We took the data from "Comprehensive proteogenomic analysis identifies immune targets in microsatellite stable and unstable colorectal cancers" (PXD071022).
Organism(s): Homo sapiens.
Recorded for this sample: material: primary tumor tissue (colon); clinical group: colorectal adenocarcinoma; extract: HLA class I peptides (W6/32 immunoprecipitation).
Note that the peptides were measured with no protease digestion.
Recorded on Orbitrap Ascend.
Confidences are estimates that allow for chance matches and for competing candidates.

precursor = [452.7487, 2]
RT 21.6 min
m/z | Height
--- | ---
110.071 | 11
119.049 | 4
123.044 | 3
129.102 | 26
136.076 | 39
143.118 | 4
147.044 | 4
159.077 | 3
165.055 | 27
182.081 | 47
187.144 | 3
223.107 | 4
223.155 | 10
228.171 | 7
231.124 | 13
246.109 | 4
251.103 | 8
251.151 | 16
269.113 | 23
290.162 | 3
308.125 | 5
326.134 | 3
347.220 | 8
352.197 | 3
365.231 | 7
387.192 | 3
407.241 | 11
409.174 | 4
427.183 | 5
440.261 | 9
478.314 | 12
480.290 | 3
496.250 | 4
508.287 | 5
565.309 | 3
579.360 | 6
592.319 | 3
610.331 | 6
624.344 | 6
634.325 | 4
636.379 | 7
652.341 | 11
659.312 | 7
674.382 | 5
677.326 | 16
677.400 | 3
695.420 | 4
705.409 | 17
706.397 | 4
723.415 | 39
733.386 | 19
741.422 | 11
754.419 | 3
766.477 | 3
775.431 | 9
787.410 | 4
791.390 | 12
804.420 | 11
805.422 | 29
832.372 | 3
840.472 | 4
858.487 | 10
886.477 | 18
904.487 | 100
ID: VKHITGSY, probability 0.99
Mods: none
Molecular formula: C41H65N11O12
Precursor error: +1.6 ppm
Bonds covered: 7 of 7
Protein match: Lysine--tRNA ligase (KARS1, Q15046)
Residues: 362-369
Protein's organism: Homo sapiens
Observed mass: 903.483 Da
Order taken from the database: none
Matched peaks: 110.071 = imm. H, 136.076 = imm. Y, 159.077 = int TG, 182.081 = y1, 223.155 = int HI-CO, 228.171 = b2, 246.109 = int TGS, 251.103 = y2-H2O, 251.151 = int HI, 269.113 = y2, 308.125 = y3-H2O, 326.134 = y3, 347.220 = b3-H2O, 352.197 = int HIT, 365.231 = b3, 409.174 = y4-H2O, 427.183 = y4, 478.314 = b4, 480.290 = int KHIT, 579.360 = b5, 636.379 = b6, 659.312 = y6-H2O, 677.326 = y6, 695.420 = a7, 705.409 = b7-H2O, 723.415 = b7, 787.410 = y7-H2O, 805.422 = y7, 904.487 = precursor